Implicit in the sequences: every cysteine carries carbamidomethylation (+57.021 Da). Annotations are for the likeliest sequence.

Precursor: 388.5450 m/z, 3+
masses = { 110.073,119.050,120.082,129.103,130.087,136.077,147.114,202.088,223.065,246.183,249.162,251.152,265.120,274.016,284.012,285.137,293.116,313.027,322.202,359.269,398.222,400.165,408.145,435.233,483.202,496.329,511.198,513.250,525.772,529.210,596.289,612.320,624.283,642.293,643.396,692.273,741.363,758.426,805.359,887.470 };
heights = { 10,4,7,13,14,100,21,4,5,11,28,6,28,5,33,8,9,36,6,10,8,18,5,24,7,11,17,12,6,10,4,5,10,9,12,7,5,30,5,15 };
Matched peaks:
147.114: y1 +K
246.183: y2 +V
359.269: y3 +I
496.329: y4 +H
643.396: y5 +F
322.202: y5^2+
758.426: y6 +D
887.470: y7 +E
525.772: y8^2+ +Y
805.359: b6
129.103: y1-H2O
130.087: y1-NH3
435.233: y7-H2O^2+
249.162: a2
251.152: int HI
265.120: int YE-CO
285.137: int FH
293.116: int YE
398.222: int FHI
400.165: int DFH
408.145: int YED
513.250: int DFHI
529.210: int EDFH
110.073: imm H
120.082: imm F
136.077: imm Y
What it could be:
  LYEDFHIVK: 99%
PTMs: none
Error: +9.4 ppm
Share of listed intensity explained: 74%
Bond coverage: 8 of 8
Species: Homo sapiens
Residues whose order the peaks leave open: none

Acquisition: Source organism: Homo sapiens. The method of fragmentation was HCD.